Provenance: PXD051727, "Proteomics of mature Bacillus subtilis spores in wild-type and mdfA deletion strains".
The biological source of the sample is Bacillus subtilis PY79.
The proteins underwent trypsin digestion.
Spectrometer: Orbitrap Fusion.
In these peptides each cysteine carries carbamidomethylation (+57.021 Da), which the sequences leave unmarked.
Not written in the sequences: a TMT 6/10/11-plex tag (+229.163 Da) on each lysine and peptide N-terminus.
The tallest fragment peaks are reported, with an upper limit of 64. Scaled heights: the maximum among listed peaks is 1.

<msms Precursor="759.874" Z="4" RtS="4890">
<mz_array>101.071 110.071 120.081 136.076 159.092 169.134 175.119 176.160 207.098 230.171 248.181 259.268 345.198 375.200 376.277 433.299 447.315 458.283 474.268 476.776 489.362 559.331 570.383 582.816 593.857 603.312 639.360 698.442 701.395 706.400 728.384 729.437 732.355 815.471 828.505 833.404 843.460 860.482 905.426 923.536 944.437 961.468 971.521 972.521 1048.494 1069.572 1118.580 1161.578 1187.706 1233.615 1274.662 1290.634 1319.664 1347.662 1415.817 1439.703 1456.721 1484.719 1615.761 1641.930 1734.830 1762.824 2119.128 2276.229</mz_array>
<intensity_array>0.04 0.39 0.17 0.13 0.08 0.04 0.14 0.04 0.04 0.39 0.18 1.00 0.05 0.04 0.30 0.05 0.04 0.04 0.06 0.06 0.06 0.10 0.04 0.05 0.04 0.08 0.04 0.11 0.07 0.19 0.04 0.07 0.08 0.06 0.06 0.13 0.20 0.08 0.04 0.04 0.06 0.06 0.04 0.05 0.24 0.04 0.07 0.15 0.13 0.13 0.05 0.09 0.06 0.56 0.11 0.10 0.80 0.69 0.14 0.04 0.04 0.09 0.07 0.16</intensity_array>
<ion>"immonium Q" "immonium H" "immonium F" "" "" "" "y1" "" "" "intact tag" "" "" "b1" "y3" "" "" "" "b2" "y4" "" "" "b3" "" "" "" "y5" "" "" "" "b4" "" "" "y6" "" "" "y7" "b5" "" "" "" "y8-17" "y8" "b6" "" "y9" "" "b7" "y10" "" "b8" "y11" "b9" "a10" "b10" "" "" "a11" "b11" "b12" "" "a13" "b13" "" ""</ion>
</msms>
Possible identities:
1. DITFHQFDGGHMFLLSQTEEVAER (0.99)
Mods: only the fixed ones; Formula: C132[13C]4H203N34[15N]O42S; Calculated mass: 3035.4650 Da; Bonds covered: 22 of 23; Species: Bacillus subtilis; Order not shown by the fragments: A22-E23